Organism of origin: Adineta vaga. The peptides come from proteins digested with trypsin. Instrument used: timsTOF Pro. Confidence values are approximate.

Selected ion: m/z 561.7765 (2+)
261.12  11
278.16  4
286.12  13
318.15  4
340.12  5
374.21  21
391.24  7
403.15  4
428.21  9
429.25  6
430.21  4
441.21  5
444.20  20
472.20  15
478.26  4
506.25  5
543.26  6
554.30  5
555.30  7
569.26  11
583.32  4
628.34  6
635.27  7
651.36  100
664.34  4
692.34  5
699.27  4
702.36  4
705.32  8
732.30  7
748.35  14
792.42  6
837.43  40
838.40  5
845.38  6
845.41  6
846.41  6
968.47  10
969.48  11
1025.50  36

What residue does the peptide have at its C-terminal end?
Lysine, K.

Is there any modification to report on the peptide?
No, nothing to report.

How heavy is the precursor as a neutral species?
(m/z − 1.00728) × 2 = 1121.538 Da.

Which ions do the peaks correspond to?
278.16 -> y2 +MK, 391.24 -> y3 +I, 554.30 -> y4 +Y, 651.36 -> y5 +P, 837.43 -> y6 +W, 968.47 -> y7 +M, 1025.50 -> y8 +G, 286.12 -> b3 +PGM, 472.20 -> b4 +W, 569.26 -> b5 +P, 732.30 -> b6 +Y, 845.41 -> b7 +I, 261.12 -> y2-NH3, 374.21 -> y3-NH3, 444.20 -> a4

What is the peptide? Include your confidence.
PGMWPYIMK, confident, 99%

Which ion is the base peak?
The ion y5 accounts for m/z 651.36: the last 5 residues (PYIMK), charge 1+.

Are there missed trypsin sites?
No missed cleavages.